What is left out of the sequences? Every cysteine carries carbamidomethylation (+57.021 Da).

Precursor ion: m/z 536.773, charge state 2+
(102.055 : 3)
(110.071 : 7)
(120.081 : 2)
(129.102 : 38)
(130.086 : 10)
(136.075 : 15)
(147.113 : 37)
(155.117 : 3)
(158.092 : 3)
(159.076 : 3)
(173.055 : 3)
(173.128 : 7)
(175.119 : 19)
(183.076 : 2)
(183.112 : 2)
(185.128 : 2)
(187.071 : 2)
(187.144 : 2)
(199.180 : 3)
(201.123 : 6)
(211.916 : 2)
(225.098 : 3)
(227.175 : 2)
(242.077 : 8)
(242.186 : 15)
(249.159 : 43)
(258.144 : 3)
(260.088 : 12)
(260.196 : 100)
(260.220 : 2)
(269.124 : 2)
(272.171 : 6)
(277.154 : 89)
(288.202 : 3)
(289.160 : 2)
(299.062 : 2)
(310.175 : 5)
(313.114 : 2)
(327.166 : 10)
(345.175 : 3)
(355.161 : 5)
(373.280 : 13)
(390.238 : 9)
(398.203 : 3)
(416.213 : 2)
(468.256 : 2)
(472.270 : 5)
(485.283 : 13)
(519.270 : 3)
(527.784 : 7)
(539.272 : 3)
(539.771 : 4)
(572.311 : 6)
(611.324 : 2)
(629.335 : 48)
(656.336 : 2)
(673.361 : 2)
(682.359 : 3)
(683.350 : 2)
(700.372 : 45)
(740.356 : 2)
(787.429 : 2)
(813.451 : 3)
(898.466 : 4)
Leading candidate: GDSLAGSPVNR
Estimated probability: 0.99
Modifications: none; Formula: C43H73N15O17; Explained intensity: 27%; Neutral mass: 1071.531 Da
Peak assignments: 629.335 y6, 700.372 y7, 175.119 y1, 485.283 y4, 260.088 b3, 242.077 b3-H2O, 572.311 y5, 355.161 b4-H2O, 813.451 y8, 158.092 y1-NH3, 682.359 y7-H2O, 173.055 b2, 398.203 internal SPVN, 611.324 y6-H2O, 683.350 y7-NH3, 468.256 y4-NH3, 289.160 y2

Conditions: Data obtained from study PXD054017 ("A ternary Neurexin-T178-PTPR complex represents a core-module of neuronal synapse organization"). The study's record names Mus musculus and Rattus norvegicus. Experimental condition: material: brain membrane fraction; treatment: none (input membranes); method: Q Exactive HF-X, HCD top25. Digestion of the proteins employed trypsin. The technique used to fragment the peptides was HCD.